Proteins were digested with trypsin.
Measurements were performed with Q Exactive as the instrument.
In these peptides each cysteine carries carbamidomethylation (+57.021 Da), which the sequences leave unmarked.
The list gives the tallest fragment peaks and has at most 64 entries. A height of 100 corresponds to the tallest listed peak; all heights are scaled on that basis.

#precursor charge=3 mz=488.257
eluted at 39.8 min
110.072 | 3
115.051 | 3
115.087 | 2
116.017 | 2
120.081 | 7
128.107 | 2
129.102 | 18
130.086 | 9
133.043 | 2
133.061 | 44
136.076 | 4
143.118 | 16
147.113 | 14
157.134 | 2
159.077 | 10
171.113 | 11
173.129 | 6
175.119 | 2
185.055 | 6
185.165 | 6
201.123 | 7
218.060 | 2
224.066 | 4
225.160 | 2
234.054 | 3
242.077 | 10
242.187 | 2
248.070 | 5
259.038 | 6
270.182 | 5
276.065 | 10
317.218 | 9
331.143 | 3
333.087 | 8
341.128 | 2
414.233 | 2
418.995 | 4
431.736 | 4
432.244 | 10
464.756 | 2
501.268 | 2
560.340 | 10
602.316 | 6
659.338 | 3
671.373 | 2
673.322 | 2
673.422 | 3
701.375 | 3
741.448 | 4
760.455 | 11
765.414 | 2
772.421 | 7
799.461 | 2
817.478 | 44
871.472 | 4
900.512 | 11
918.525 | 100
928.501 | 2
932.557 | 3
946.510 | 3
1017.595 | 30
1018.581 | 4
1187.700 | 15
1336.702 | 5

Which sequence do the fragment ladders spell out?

A neutral mass of 1461.749 Da follows from the precursor at m/z 488.257 with charge 3+.

y series, read from the C-terminus, starting from water plus a proton (19.018):
y1 147.113: +128.095 = K
y3 317.218: +170.105 = tentatively A + V, or G + L/I, order unknown
y4 432.244: +115.026 = D
y5 560.340: +128.096 = K
y6 673.422: +113.082 = L/I
y7 760.455: +87.033 = S
y8 817.478: +57.023 = G
y9 918.525: +101.047 = T
y10 1017.595: +99.070 = V
y12 1187.700: +170.105 = tentatively A + V, or G + L/I, order unknown
MH+ exceeds the last y ion by 275.06, corresponding to tentatively C(+57.02) + D, order unknown

b fragments, read from the N-terminus, starting with one proton (1.007):
b2 276.065: +275.058 = tentatively C(+57.02) + D, order unknown
b3 333.087: +57.022 = G

Across the two ladders, b 333.087 to the complement of y 1017.595: 113.08 = L/I

Reading, N- to C-terminus: {275.058}GLVTGSLKD{170.105}K (unresolved stretches are given as masses). L = Leu or Ile.

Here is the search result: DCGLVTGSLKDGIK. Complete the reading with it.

275.058 Da is DC[+57.0215], whose residues add up to 275.058.
170.105 Da is GI, whose residues add up to 170.106.
Peptide mass: 1461.750 Da (calculated).

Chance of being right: 99%
Ion assignments: y1-H2O at 129.102, y1-NH3 at 130.086, Imm-C(cam) at 133.043, int GL-CO at 143.118, y1 at 147.113, int TG at 159.077, int GL at 171.113, int VT-CO at 173.129, int VT at 201.123, int CG at 218.060, y2-H2O at 242.187, a2 at 248.070, int GLV at 270.182, b2 at 276.065, y3 at 317.218, int CGL at 331.143, b3 at 333.087, y4-H2O at 414.233, y4 at 432.244, y5 at 560.340, y6 at 673.422, y7 at 760.455, y8-H2O at 799.461, y8 at 817.478, y9-H2O at 900.512, y9 at 918.525, y10 at 1017.595, y12 at 1187.700